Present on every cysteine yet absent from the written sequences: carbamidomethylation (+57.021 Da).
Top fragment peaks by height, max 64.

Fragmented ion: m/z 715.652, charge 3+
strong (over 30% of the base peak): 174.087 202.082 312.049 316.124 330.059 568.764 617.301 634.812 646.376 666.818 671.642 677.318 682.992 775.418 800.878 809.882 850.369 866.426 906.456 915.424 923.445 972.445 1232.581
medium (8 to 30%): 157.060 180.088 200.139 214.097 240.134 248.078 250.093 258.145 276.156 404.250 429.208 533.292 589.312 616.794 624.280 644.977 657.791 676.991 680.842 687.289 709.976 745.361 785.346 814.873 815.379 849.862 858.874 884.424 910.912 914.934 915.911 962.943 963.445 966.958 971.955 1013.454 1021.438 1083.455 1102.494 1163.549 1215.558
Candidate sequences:
1. NSNIEEKS[+79.9663]EQMELEKEK (confident, 99%)
PTMs: phosphorylation on S8
Calculated monoisotopic mass: 2143.9344 Da
Share of listed intensity explained: 60%
Bond coverage: 12 of 16
Measured neutral mass: 2143.934 Da
Labelled peaks:
a2	174.09
b2	202.08
y2-H2O	258.15
y2	276.16
b3	316.12
y3	404.25
b4	429.21
y4	533.29
y10-H3PO4 2+	616.79
y10-H3PO4 2+ M+1	617.30
y5	646.38
y11-H3PO4 2+	680.84
precursor-H3PO4 3+	682.99
b6	687.29
precursor-NH3 3+	709.98
y12-H3PO4 2+	745.36
y6	775.42
y12-H2O 2+	785.35
y13-H3PO4 2+	809.88
b7	815.38
y13-H2O 2+	849.86
y13-H2O 2+ M+1	850.37
y13 2+	858.87
y14-H3PO4 2+	866.43
y7	906.46
y14 2+	915.42
y14 2+ M+1	915.91
y15-H3PO4 2+	923.45
y16-H3PO4 2+	966.96
y15 2+	972.45
b9-H3PO4	1013.45
y9	1163.55
y10-H3PO4	1232.58

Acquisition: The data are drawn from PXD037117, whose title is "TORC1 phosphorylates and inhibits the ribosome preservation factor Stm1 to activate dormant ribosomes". Species listed for the study: Saccharomyces cerevisiae and Homo sapiens. Recorded for this sample: extract: phosphopeptides (Fe(III)-IMAC enrichment). Acquired on Orbitrap Fusion Lumos.